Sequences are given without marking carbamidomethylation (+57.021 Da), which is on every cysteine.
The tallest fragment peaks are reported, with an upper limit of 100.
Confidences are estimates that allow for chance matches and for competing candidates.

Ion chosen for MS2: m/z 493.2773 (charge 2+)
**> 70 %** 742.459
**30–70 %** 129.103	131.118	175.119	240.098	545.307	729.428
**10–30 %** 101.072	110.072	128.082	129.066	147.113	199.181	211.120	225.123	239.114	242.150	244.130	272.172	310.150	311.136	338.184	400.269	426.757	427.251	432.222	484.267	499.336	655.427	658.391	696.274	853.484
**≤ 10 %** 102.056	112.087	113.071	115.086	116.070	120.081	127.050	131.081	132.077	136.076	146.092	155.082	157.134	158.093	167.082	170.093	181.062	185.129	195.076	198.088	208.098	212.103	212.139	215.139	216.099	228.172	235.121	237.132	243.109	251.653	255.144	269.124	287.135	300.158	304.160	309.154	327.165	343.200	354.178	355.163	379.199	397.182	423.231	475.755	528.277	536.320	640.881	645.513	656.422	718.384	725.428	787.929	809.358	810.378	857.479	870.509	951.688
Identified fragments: 175.119 y1 | 304.160 y2 | 432.222 y3 | 545.307 y4 | 658.391 y5 | 729.428 y6 | 857.479 y7 | 158.093 y1-NH3 | 287.135 y2-NH3 | 528.277 y4-NH3 | 239.114 b2-H2O | 240.098 b2-NH3 | 310.150 b3-H2O | 311.136 b3-NH3 | 536.320 b5-H2O | 101.072 a1 | 484.267 prec-H2O²⁺ | 102.056 E immonium | 112.087 R-NH3 immonium
Suggested sequence: QQAILQER, 99%
Modifications: none | Explained intensity: 33% | Bond coverage: 7 of 7 | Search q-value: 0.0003 | From protein: NADH:ubiquinone oxidoreductase 10.4kD subunit (nuo10.4, Q7RXW4) | Precursor neutral mass: 984.540 Da

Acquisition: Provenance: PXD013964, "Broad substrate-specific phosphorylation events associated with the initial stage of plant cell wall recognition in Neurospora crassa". The sample was obtained from Neurospora crassa. Recorded for this sample: strain: FGSC 2489; genotype: wild type; medium: Vogel's salts, pre-grown on 2% sucrose; treatment: D-xylose; dose: 2 mM; time: 2 minute. The proteins were cleaved with trypsin. The mass spectrometer was Q Exactive.